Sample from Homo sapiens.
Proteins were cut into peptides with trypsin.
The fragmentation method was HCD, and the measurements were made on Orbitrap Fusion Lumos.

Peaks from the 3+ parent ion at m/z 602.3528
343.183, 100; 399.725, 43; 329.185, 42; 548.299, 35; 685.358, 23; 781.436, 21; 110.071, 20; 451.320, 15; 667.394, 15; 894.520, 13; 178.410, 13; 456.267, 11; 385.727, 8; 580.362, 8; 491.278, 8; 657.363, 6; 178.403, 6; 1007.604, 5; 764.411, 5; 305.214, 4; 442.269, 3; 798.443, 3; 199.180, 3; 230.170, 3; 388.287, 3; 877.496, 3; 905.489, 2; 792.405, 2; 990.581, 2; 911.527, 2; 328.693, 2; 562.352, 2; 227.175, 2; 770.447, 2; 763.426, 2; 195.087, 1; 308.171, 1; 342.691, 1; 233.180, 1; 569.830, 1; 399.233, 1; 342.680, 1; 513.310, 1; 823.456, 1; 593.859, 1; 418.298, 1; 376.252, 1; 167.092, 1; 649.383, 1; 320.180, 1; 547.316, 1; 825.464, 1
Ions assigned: 451.320 is y_1 +K(+304.21), 580.362 is y_2 +E, 667.394 is y_3 +S, 781.436 is y_4 +N, 894.520 is y_5 +L, 1007.604 is y_6 +L, 376.252 is b_1 +(+304.21)-A, 491.278 is b_2 +N(+0.98), 548.299 is b_3 +G, 685.358 is b_4 +H, 343.183 is b_4 2+, 798.443 is b_5 +L, 399.725 is b_5 2+, 911.527 is b_6 +L, 456.267 is b_6 2+, 569.830 is b_8 2+ +LN, 562.352 is y_2-H2O, 649.383 is y_3-H2O, 763.426 is y_4-H2O, 764.411 is y_4-NH3, 877.496 is y_5-NH3, 990.581 is y_6-NH3, 657.363 is a_4, 770.447 is a_5, 167.092 is internal GH-CO, 195.087 is internal GH, 199.180 is internal LL-CO, 227.175 is internal LL, 308.171 is internal GHL, 110.071 is imm(H), 305.214 is whole tag
Sequences that fit: {"(+304.21)-AN(+0.98)GHLLLNSEK(+304.21)": "99%"}
Monoisotopic mass: 1804.0340 Da | Matched intensity: 79% | Backbone bonds with an ion: 10 of 10